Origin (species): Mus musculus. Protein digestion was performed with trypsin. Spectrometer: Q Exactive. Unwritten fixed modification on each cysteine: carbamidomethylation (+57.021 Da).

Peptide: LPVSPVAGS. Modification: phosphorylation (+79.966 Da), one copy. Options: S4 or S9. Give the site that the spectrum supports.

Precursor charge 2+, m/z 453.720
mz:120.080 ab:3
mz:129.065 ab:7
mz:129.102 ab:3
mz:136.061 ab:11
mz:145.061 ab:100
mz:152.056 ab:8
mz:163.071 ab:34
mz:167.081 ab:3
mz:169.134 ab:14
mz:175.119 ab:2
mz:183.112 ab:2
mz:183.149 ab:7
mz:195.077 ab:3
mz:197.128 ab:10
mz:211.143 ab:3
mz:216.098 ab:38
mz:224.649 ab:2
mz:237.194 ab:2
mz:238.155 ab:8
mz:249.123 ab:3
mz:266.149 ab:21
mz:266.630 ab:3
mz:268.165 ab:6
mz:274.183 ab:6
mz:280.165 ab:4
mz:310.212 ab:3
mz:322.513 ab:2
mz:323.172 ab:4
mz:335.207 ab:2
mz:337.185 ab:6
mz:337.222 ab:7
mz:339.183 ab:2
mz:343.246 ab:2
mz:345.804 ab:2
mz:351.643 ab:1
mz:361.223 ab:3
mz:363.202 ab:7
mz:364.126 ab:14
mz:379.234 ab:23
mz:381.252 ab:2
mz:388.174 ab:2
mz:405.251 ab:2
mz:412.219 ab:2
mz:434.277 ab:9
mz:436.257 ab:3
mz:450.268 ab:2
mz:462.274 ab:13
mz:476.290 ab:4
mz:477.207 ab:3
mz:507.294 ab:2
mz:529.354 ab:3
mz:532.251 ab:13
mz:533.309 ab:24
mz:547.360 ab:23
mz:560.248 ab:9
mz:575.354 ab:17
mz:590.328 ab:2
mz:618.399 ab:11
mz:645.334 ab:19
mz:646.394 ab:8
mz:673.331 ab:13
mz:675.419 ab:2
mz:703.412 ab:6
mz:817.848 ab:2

S4 is the modified position, so the peptide reads LPVS[Phospho]PVAGS. The evidence from y2 at 163.071, b4 at 477.207 and b6 at 673.331 fits S4 and not S9.

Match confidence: almost certain, 99%
What each peak is: 129.07 AG internal, 145.06 y2-18, 163.07 y2, 169.13 PV-28 internal, 183.15 a2, 197.13 PV internal, 211.14 b2, 216.10 y3-18, 268.17 PVA internal, 310.21 b3, 364.13 PVS[Phospho] internal, 379.23 b4-98, 412.22 y5-18, 476.29 b5-98, 477.21 b4, 560.25 PVS[Phospho]PV internal, 575.35 b6-98, 645.33 a6, 646.39 b7-98, 673.33 b6, 703.41 b8-98